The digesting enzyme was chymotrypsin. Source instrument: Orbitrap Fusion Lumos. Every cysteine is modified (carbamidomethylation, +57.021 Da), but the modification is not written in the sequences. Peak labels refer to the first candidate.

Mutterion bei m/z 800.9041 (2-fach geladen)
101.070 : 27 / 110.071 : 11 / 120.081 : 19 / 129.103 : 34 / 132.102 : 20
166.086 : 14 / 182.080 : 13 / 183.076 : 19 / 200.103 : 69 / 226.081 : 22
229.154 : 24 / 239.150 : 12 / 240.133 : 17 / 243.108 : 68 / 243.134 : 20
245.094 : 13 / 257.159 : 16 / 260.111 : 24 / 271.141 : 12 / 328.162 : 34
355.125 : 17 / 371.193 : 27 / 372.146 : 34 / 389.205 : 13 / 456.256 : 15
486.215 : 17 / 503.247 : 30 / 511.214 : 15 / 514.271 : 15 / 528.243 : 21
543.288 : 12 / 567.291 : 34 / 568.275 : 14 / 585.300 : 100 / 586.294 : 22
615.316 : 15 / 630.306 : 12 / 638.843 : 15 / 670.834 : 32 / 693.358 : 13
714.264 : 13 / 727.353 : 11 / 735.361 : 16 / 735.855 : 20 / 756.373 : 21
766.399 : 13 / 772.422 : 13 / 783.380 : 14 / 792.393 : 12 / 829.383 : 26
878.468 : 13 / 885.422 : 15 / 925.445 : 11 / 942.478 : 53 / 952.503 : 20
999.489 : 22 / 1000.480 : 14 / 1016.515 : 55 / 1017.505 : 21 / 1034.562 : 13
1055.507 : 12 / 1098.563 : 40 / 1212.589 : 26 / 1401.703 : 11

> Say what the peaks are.
y1+ +L 132.10
y3+ +QE 389.21
y4+ +N 503.25
y7+ +IGV 772.42
y9+ +PM(ox) 1016.52
y12+ +QKE 1401.70
b2+ +AQ 200.10
b3+ +Q 328.16
b4+ +K 456.26
b5+ +E 585.30
b7+ +PM(ox) 829.38
b8+ +I 942.48
b9+ +G 999.49
b10+ +V 1098.56
b11+ +N 1212.59
b12++ +Q 670.83
b13++ +E 735.36
y2-H2O+ 243.13
y3-H2O+ 371.19
y4-NH3+ 486.22
y13-H2O++ 756.37
b2-NH3+ 183.08
b5-H2O+ 567.29
b5-NH3+ 568.28
b8-CH4SO+ 878.47
b8-NH3+ 925.45
b10-CH4SO+ 1034.56
precursor-NH3++ 792.39
int NQ 243.11
int PM(ox) 245.09
int QK 257.16
int GVN 271.14
int PM(ox)IGV 514.27
imm(Q) 101.07

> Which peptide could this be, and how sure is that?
{"AQQKEPM(ox)IGVNQEL": "confident"}

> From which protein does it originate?
Alpha-S1-casein (CSN1S1, P02662, Bos taurus), residues 144 to 157.

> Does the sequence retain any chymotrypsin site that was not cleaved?
None.